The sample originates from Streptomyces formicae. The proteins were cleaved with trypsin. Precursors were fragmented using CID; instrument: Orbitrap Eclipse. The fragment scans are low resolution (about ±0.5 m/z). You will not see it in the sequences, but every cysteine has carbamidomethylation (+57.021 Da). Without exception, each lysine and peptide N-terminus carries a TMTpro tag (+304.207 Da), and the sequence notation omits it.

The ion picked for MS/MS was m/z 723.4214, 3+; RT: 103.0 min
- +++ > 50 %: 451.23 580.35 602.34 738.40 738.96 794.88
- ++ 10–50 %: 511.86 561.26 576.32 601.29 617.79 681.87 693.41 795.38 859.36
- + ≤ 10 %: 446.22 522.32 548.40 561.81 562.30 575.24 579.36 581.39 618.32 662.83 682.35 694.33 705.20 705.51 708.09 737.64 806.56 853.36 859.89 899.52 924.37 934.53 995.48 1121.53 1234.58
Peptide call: DILDNM(ox)VLQLLEK [very high]
Modifications: oxidation on M6 | Calculated mass: 2167.2419 Da | Error: +0.2 ppm | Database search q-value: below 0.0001 | Protein match: ATP-dependent zinc metalloprotease FtsH (ftsH, A0A291QCN8) | Residues: 575-587 | Order not shown by the fragments: D1-M6
Marked peaks: 451.23 y1 | 511.86 b6(2+) | 561.26 b7(2+) | 580.35 y2 | 581.39 y2 isotope | 617.79 b8(2+) | 681.87 b9(2+) | 693.41 y3 | 694.33 y3 isotope | 738.40 b10(2+) | 794.88 b11(2+) | 806.56 y4 | 859.36 b12(2+) | 934.53 y5 | 1121.53 b7 | 1234.58 b8